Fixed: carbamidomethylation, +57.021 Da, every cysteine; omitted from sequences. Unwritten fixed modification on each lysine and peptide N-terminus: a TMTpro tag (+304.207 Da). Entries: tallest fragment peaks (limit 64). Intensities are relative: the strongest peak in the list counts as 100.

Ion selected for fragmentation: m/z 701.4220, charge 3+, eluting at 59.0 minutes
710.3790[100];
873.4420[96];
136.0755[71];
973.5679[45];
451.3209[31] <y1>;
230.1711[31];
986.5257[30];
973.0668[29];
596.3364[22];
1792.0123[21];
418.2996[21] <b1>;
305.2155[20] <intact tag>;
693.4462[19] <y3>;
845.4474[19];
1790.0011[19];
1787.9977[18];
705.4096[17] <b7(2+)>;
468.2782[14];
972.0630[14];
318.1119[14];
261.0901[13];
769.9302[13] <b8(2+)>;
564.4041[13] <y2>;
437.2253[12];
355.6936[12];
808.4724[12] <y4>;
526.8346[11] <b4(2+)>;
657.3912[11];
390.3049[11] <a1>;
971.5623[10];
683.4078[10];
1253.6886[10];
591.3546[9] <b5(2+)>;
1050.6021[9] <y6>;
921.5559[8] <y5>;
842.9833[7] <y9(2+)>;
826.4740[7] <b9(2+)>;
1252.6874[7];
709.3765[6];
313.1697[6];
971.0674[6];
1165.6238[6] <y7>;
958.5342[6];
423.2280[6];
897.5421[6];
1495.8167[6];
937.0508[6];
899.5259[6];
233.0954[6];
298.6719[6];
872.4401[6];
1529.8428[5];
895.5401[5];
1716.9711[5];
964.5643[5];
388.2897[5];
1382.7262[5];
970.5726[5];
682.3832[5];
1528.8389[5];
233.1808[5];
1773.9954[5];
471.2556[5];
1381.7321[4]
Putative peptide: ISKDELDELK
Reliability: 99%
PTMs: only the fixed ones
Molecular formula: C75[13C]21H163N15[15N]6O29
Calculated mass: 2101.2452 Da
Share of listed intensity explained: 22%
Cleavages seen: 8 of 9
Protein's organism: Homo sapiens
Observed mass: 2101.244 Da
Peptide ends: one end was not made by the enzyme
Residues whose order the peaks leave open: S2-K3

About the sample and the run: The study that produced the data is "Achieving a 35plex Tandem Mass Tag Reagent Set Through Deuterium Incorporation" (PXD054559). This one is from Homo sapiens. Conditions of this sample: material: cells. The digesting enzyme was trypsin. The fragments were produced by HCD.